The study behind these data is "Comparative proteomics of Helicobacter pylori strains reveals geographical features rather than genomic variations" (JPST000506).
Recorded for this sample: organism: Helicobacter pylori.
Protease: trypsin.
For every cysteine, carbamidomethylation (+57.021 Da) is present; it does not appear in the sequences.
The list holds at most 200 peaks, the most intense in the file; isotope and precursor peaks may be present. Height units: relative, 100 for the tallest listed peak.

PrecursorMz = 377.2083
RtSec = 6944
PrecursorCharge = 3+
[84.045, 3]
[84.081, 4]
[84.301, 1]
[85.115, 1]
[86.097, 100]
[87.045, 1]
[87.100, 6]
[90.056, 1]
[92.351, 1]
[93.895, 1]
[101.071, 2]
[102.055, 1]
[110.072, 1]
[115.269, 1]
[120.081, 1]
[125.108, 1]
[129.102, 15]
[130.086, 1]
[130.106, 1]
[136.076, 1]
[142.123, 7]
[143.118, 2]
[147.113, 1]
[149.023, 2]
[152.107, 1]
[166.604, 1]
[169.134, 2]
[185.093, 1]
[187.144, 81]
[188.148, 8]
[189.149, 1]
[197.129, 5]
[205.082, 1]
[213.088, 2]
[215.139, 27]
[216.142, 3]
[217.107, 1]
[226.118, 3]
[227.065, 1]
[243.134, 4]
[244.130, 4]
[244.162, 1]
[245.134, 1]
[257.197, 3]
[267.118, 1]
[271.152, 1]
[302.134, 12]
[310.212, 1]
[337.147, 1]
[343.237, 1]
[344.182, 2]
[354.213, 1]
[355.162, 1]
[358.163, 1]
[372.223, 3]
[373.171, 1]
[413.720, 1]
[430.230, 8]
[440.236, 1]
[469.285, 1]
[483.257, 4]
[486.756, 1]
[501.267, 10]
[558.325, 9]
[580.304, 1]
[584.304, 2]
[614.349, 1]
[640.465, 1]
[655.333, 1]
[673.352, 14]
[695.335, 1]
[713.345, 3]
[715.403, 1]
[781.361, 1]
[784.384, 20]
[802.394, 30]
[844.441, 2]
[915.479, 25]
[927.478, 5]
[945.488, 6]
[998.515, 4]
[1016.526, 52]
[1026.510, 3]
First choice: ITLEDKKPDA [0.99]
Modifications: none
Chemical formula: C49H84N12O18
Monoisotopic mass: 1128.6027 Da
Precursor error: +0.4 ppm
Matched intensity: 85%
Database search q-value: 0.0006
Residues whose order the peaks leave open: none
Fragment annotation:
- imm E-H2O, 84.045
- imm K-NH3, 84.081
- imm L/I, 86.097
- imm L/I M+1, 87.100
- y1, 90.056
- imm E, 102.055
- int(PD-CO), 185.093
- a2, 187.144
- a2 M+1, 188.148
- a2 M+2, 189.149
- b2-H2O, 197.129
- y2, 205.082
- int(PD), 213.088
- b2, 215.139
- b2 M+1, 216.142
- int(LE), 243.134
- int(DK), 244.130
- int(DK) M+1, 245.134
- int(KK), 257.197
- y5-NH3++, 271.152
- y3, 302.134
- b3-H2O, 310.212
- int(TLE), 344.182
- int(EDK-H2O), 355.162
- int(LED), 358.163
- int(DKK), 372.223
- int(EDK), 373.171
- y4, 430.230
- int(EDKK), 501.267
- y5, 558.325
- y6, 673.352
- y7-H2O, 784.384
- y7, 802.394
- y8, 915.479
- y9-H2O, 998.515
- y9, 1016.526